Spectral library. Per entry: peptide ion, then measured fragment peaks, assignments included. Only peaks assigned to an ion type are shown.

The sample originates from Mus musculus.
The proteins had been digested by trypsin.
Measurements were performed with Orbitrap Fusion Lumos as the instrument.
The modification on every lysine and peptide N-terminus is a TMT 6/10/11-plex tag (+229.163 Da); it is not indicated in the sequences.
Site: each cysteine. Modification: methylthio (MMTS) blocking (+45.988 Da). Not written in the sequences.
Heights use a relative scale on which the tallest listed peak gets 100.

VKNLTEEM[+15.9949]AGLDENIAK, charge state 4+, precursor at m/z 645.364
102.055 3 <imm. E>; 229.118 3 <internal LD>; 230.170 29 <whole tag>; 245.076 7 <internal DE>;
286.139 3 <internal GLD>; 359.120 3 <internal DEN>; 376.275 42 <y1>; 447.312 100 <y2>;
457.315 5 <b4(2+)>; 507.839 10 <b5(2+)>; 560.396 15 <y3>; 571.325 3 <y9-H2O(2+)>;
572.360 19 <b6(2+)>; 636.881 34 <b7(2+)>; 657.412 3 <y4-NH3>; 674.439 10 <y4>;
701.393 5 <b8-H2O(2+)>; 710.399 32 <b8(2+)>; 745.917 16 <b9(2+)>; 774.428 47 <b10(2+)>;
786.456 4 <y5-NH3>; 803.479 3 <y5>; 830.970 11 <b11(2+)>; 888.482 12 <b12(2+)>;
901.482 5 <y6-NH3>; 918.507 5 <y6>; 953.004 5 <b13(2+)>; 953.505 7 <b13(2+) iso1>;
1010.025 6 <b14(2+)>
Probability correct: 0.99

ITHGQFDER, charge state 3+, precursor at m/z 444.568
101.071 5 <imm. Q>; 110.071 79 <imm. H>; 112.087 3 <imm. R-NH3>; 120.081 6 <imm. F>;
158.092 5 <y1-NH3>; 175.119 27 <y1>; 186.087 8 <internal GQ>; 195.087 3 <internal HG>;
230.170 21 <whole tag>; 239.113 3 <internal TH>; 245.076 3 <internal DE>; 263.102 2 <internal FD>;
282.179 5 <b3-H2O(2+)>; 286.151 5 <y2-H2O>; 287.135 7 <y2-NH3>; 291.184 34 <b3(2+)>;
304.161 100 <y2>; 315.259 15 <a1>; 319.695 15 <b4(2+)>; 343.254 39 <b1>;
383.724 16 <b5(2+)>; 402.162 4 <y3-NH3>; 416.307 8 <a2>; 419.188 12 <y3>;
426.291 20 <b2-H2O>; 438.893 3 <precursor-NH3(3+)>; 495.225 3 <y8(2+)>; 506.258 5 <b7-NH3(2+)>;
514.771 11 <b7(2+)>; 549.229 3 <y4-NH3>; 553.365 7 <a3>; 566.256 22 <y4>;
581.360 11 <b3>; 638.382 14 <b4>; 676.304 3 <y5-H2O>; 677.288 11 <y5-NH3>;
694.315 13 <y5>; 734.310 12 <y6-NH3>; 751.336 54 <y6>; 888.395 3 <y7>
Probability correct: 0.99